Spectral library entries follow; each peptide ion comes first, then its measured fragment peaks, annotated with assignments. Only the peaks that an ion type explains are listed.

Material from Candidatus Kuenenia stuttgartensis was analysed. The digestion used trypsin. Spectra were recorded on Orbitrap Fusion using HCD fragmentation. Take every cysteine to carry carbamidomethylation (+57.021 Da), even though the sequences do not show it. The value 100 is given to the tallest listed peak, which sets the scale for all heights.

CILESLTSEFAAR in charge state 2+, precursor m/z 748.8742
120.082 | 4% F immonium
133.044 | 5% a1+
175.120 | 5% y1+
197.130 | 6% internal LT-H2O
199.182 | 3% internal IL-CO
215.140 | 10% internal LT
225.125 | 2% internal LE-H2O
227.177 | 4% internal IL
243.135 | 6% internal LE
246.128 | 100% a2+
246.157 | 2% y2+
274.123 | 51% b2+
312.157 | 2% internal LES-H2O
317.194 | 3% y3+
330.168 | 3% internal LES
356.220 | 6% internal ILE
359.213 | 2% a3+
369.197 | 2% b3-H2O+
387.208 | 17% b3+
464.264 | 8% y4+
516.251 | 5% b4+
585.273 | 4% b5-H2O+
593.307 | 4% y5+
603.284 | 2% b5+
680.340 | 15% y6+
781.388 | 38% y7+
894.473 | 21% y8+
963.494 | 4% y9-H2O+
981.505 | 61% y9+
1092.537 | 8% y10-H2O+
1110.548 | 58% y10+
1205.622 | 5% y11-H2O+
1223.632 | 83% y11+
1336.719 | 2% y12+
Assignment confidence: 99%